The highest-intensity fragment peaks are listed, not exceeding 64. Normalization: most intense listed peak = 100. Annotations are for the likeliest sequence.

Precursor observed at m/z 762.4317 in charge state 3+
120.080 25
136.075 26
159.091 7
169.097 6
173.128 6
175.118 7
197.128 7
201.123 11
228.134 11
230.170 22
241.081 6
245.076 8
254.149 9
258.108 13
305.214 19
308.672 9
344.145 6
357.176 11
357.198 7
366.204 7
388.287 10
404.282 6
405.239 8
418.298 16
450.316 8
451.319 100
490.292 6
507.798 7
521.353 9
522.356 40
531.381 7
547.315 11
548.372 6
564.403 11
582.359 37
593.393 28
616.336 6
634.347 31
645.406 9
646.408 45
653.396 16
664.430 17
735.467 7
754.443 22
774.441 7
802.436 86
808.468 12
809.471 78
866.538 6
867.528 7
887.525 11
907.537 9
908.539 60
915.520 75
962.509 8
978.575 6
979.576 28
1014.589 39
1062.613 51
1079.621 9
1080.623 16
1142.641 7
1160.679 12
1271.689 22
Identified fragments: 451.319 y1, 582.359 y2, 653.396 y3, 754.443 y4, 867.528 y5, 507.798 y6++, 547.315 b2, 634.347 b3, 802.436 b5, 915.520 b6, 1014.589 b7, 1142.641 b8, 1271.689 b9, 616.336 b3-H2O, 774.441 a5, 887.525 a6, 357.176 internal-VQE, 120.080 Imm-F, 305.214 intact tag
Candidate: (+304.21)-NQSPAIVQEFLTAMK(+304.21)
Conf.: very high, 99%
Not ruled out: none
Modifications: a TMTpro tag on the N-terminus and a TMTpro tag on K15 | Elemental formula: C90[13C]14H171N21[15N]4O29S | Mass error: -0.6 ppm | Explained intensity: 44% | Bonds covered: 12 of 14 | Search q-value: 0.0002 | Protein: DNA-directed RNA polymerase III subunit RPC9 (Crcp, O35427) | Protein's organism: Mus musculus | Order not fixed by the main ion series: N1-Q2, P4-A5
Probable second peptide in the scan: (+304.21)-LLDYVATVEDEAAAAK(+304.21)/3 at m/z 763.09, with 522.356 y2, 531.381 b2, 593.393 y3, 646.408 b3, 664.430 y4, 735.467 y5, 809.471 b4, 908.539 b5, 979.576 b6, 1080.623 b7

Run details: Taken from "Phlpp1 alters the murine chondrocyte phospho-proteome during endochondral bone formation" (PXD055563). This one is from Mus musculus. Experimental condition: material: chondrocytes; extract: total protein (unenriched); fraction: 03. Enzymatic digestion was performed using trypsin. Tandem mass spectra were obtained on Orbitrap Fusion Lumos.